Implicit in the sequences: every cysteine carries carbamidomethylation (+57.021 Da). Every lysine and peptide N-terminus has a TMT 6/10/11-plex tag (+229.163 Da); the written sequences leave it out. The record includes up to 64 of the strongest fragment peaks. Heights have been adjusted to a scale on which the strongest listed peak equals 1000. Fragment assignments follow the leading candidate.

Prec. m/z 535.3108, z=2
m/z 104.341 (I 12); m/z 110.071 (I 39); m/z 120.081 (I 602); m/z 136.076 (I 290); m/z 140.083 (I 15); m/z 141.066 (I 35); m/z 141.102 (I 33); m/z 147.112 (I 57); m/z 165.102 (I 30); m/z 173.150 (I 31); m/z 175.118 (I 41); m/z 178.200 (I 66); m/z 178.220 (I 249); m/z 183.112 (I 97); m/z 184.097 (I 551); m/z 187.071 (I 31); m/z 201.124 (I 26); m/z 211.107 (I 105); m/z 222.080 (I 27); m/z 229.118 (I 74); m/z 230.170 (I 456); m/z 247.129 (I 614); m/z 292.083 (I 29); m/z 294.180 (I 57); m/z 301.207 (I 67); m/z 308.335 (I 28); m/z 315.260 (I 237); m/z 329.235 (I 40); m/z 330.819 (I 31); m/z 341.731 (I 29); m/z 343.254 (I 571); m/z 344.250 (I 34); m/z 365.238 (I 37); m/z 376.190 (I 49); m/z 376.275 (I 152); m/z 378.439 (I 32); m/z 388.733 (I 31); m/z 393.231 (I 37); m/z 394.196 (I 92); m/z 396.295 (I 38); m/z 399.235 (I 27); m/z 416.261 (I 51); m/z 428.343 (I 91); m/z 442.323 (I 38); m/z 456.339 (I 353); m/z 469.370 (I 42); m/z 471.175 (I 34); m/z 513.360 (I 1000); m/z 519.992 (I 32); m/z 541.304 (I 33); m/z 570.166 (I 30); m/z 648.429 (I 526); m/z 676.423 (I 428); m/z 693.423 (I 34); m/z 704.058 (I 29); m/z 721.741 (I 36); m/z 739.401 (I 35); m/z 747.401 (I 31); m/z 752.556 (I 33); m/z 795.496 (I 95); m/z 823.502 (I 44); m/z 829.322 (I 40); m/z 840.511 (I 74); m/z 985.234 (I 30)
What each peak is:
y2 +VE: 247.129
y3 +F: 394.196
b1 +I: 343.254
b2 +I: 456.339
b3 +G: 513.360
b4 +Y: 676.423
y2-H2O: 229.118
y3-H2O: 376.190
a1: 315.260
a2: 428.343
a4: 648.429
immonium F: 120.081
immonium Y: 136.076
intact tag: 230.170
Sequence: IIGYFVE
Confidence: probable, 85%
Modifications: only the fixed ones; Calculated monoisotopic mass: 1068.6058 Da; Precursor error: +1.1 ppm; Bonds covered: 5 of 6; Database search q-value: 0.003; From protein: Titin (Ttn, A2ASS6); Measured neutral mass: 1068.607 Da; Peptide ends: one end was not made by the enzyme; Residues whose order the peaks leave open: V6-E7

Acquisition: Sampled organism(s): Mus musculus. Recorded for this sample: run type: fraction series; material: tibialis anterior muscle. For digestion, trypsin was used. Which instrument and fragmentation? LTQ Orbitrap Elite and HCD.